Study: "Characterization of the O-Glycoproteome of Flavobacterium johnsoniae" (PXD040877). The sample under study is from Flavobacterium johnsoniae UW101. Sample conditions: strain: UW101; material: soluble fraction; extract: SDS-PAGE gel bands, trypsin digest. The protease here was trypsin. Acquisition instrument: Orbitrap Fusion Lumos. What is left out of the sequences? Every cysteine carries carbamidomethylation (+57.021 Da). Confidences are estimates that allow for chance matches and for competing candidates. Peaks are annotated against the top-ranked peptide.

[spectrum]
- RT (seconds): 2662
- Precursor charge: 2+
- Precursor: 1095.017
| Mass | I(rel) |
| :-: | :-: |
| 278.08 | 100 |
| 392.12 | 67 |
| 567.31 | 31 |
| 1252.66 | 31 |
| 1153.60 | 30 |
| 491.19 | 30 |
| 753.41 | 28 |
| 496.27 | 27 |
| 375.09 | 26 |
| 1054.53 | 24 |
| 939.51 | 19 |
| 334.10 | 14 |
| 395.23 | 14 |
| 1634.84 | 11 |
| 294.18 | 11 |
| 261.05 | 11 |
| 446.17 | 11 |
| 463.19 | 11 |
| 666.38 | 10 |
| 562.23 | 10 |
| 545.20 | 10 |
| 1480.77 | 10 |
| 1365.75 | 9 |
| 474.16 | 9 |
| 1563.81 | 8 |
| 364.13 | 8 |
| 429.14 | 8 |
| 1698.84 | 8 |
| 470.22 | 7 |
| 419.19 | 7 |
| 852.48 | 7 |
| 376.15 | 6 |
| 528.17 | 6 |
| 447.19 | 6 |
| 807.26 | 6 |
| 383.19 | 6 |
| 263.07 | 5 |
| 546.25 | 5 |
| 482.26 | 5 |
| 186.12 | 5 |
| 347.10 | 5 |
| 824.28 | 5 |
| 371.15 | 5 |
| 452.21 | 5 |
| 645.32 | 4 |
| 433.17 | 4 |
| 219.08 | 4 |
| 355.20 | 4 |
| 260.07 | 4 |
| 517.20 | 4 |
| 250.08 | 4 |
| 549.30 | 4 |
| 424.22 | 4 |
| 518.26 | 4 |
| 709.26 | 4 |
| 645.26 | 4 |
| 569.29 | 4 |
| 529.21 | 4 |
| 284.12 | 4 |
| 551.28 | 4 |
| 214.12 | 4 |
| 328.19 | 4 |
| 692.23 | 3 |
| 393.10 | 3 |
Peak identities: 294.18 is y2 +FK, 395.23 is y3 +T, 496.27 is y4 +T, 567.31 is y5 +A, 666.38 is y6 +V, 753.41 is y7 +S, 852.48 is y8 +V, 939.51 is y9 +S, 1054.53 is y10 +D, 1153.60 is y11 +V, 1252.66 is y12 +V, 1365.75 is y13 +I, 1480.77 is y14 +D, 1698.84 is y16 +AM[Oxidation], 278.08 is b2 +M[Dioxidation]N, 392.12 is b3 +N, 491.19 is b4 +V, 562.23 is b5 +A, 709.26 is b6 +M[Oxidation], 824.28 is b7 +D, 549.30 is y5-18, 1563.81 is y15-64, 1634.84 is y16-64, 260.07 is b2-18, 261.05 is b2-17, 375.09 is b3-17, 474.16 is b4-17, 545.20 is b5-17, 645.26 is b6-64, 692.23 is b6-17, 807.26 is b7-17, 250.08 is a2, 364.13 is a3, 463.19 is a4, 186.12 is internal NV-28, 214.12 is internal NV, 219.08 is internal AM[Oxidation], 263.07 is internal M[Oxidation]D, 328.19 is internal DIV, 334.10 is internal AM[Oxidation]D, 376.15 is internal M[Oxidation]DI, 433.17 is internal VAM[Oxidation]D, 447.19 is internal AM[Oxidation]DI
Assignment: M[Dioxidation]NNVAM[Oxidation]DIVVDSVSVATTFK [85%]
PTMs: dioxidation on M1 and oxidation on M6
Monoisotopic mass: 2188.0392 Da
Matched intensity: 86%
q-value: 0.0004
Species: Flavobacterium johnsoniae
Residues the ladder does not order: M1-N2, F19-K20